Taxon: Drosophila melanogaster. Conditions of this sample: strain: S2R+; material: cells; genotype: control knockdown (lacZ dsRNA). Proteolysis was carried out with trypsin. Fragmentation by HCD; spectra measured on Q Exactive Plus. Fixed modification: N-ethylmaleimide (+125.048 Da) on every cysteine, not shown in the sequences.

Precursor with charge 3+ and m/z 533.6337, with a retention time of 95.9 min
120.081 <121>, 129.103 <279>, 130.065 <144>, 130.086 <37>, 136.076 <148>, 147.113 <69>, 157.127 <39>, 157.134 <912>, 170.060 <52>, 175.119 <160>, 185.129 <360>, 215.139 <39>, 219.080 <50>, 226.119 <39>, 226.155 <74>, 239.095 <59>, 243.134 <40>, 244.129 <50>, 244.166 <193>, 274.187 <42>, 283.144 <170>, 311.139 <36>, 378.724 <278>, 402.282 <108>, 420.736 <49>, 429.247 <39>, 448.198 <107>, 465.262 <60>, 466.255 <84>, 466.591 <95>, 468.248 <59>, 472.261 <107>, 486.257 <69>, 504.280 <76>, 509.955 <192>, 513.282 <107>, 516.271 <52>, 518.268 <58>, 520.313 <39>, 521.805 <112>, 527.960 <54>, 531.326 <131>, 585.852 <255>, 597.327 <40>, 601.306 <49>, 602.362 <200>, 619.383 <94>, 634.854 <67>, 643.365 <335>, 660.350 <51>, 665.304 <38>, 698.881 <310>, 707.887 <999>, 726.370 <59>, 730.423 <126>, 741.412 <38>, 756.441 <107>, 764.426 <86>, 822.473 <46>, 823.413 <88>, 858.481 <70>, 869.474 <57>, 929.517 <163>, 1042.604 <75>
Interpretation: ALEDKIAQQAEKVR, near certain
PTMs: none
Elemental formula: C68H119N21O23
Calculated mass: 1597.8788 Da
Intensity explained: 64%
Species: Drosophila melanogaster
Stretches of unproven order: none
Ion assignments:
120.081 <121> = n/a, 129.103 <279> = n/a, 130.065 <144> = n/a, 130.086 <37> = n/a, 136.076 <148> = n/a, 147.113 <69> = n/a, 157.127 <39> = n/a, 157.134 <912> = a2, 170.060 <52> = n/a, 175.119 <160> = y1, 185.129 <360> = b2, 215.139 <39> = internal-LE-CO, 219.080 <50> = n/a, 226.119 <39> = n/a, 226.155 <74> = n/a, 239.095 <59> = n/a, 243.134 <40> = internal-LE, 244.129 <50> = internal-DK, 244.166 <193> = n/a, 274.187 <42> = y2, 283.144 <170> = n/a, 311.139 <36> = n/a, 378.724 <278> = n/a, 402.282 <108> = y3, 420.736 <49> = y7-H2O²⁺, 429.247 <39> = y11³⁺, 448.198 <107> = n/a, 465.262 <60> = y8²⁺, 466.255 <84> = n/a, 466.591 <95> = n/a, 468.248 <59> = n/a, 472.261 <107> = y12³⁺, 486.257 <69> = internal-LEDK, 504.280 <76> = n/a, 509.955 <192> = y13³⁺, 513.282 <107> = n/a, 516.271 <52> = n/a, 518.268 <58> = n/a, 520.313 <39> = n/a, 521.805 <112> = y9²⁺, 527.960 <54> = p-NH3³⁺, 531.326 <131> = y4, 585.852 <255> = y10²⁺, 597.327 <40> = n/a, 601.306 <49> = n/a, 602.362 <200> = y5, 619.383 <94> = n/a, 634.854 <67> = y11-NH3²⁺, 643.365 <335> = y11²⁺, 660.350 <51> = n/a, 665.304 <38> = n/a, 698.881 <310> = y12-H2O²⁺, 707.887 <999> = y12²⁺, 726.370 <59> = n/a, 730.423 <126> = y6, 741.412 <38> = b7, 756.441 <107> = n/a, 764.426 <86> = y13²⁺, 822.473 <46> = n/a, 823.413 <88> = n/a, 858.481 <70> = y7, 869.474 <57> = b8, 929.517 <163> = y8, 1042.604 <75> = y9